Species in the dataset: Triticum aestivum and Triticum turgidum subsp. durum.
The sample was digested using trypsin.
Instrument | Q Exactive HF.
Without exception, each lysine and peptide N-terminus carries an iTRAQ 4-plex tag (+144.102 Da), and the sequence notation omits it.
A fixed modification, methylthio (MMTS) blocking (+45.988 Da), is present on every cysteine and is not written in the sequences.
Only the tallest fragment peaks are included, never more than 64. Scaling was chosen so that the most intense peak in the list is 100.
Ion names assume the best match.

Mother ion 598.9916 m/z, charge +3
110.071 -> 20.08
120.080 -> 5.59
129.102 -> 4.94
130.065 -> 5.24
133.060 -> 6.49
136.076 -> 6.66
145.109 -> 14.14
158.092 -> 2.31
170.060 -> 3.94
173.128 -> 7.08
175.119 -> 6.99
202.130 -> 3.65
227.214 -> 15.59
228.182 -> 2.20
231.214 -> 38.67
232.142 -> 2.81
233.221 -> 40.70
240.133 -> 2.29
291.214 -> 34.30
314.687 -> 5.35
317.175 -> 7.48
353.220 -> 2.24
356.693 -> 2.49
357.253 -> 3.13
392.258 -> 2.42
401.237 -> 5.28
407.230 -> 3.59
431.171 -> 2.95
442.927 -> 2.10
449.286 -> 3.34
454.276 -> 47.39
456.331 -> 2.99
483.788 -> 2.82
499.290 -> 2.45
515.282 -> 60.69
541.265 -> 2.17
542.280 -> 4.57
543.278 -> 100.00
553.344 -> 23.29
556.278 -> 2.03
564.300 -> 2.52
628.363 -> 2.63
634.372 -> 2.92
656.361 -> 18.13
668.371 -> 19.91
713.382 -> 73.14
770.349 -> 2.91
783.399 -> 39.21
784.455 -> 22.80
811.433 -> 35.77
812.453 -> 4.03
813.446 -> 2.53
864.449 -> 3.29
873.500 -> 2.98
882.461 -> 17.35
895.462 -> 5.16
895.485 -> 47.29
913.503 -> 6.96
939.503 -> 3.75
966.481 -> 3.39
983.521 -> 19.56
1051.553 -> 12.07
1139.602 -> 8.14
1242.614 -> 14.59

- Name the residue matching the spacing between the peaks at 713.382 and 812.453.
  The observed gap, 99.071, agrees with the residue mass of valine (V), 99.068.

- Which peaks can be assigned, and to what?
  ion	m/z
y1	291.214
y2	454.276
y3	553.344
y4	668.371
y5	783.399
y6	882.461
y7	983.521
y9	1139.602
b1	202.130
b4	543.278
b5	656.361
b6	713.382
b7	812.453
b8	913.503
b10++	564.300
b11	1242.614
y6-H2O	864.449
y7-NH3	966.481
b8-H2O	895.485
a4	515.282
a5	628.363
a7	784.455
immonium H	110.071
immonium F	120.080
immonium Y	136.076
tag ion	145.109

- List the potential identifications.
  GFGHIGVTVDDVYK
Probability correct: 0.99

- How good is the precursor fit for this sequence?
  Error -1.4 ppm vs. calculated m/z 598.9925.

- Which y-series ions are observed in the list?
  y1, y2, y3, y4, y5, y6, y7 and y9.

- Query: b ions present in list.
  b1, b4, b5, b6, b7, b8, b10 and b11.

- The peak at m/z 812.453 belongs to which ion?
  m/z 812.453: b7, the first 7 residues (GFGHIGV), charge 1+.